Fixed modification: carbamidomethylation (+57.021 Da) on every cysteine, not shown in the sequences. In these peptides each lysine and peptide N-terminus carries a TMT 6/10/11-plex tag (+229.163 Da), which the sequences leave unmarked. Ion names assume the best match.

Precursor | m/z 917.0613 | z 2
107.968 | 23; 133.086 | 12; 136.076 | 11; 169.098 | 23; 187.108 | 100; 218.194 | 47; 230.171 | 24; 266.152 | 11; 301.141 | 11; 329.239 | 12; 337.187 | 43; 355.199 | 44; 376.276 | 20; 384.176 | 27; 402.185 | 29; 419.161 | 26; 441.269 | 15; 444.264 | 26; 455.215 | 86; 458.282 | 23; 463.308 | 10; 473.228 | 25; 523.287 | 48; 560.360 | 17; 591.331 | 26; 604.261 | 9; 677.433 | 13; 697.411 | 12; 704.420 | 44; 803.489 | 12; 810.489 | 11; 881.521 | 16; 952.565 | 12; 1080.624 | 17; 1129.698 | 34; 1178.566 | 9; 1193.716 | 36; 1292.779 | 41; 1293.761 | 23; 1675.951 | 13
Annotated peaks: 230.171 whole tag, 329.239 b1, 376.276 y1, 444.264 b2, 463.308 y2, 591.331 b3, 677.433 y4, 704.420 b4, 1129.698 y8
Candidate peptides:
  VN(deam)FLPEIITLSK 99%
Modifications: deamidation on N2
Molecular formula: C81[13C]8H147N15[15N]2O23
Calculated monoisotopic mass: 1832.1065 Da
Error: +0.9 ppm
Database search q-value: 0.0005
Neutral mass: 1832.108 Da
Order not fixed by the main ion series: P5-I8, T9-L10

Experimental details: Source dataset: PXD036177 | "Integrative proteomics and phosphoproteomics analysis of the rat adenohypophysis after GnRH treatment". Species sampled: Rattus norvegicus. Conditions of this sample: material: adenohypophysis; multiplexed conditions: negative control and GnRH (gonadorelin) treated. Enzymatic digestion was performed using trypsin. Spectra were recorded on Q Exactive HF using HCD fragmentation.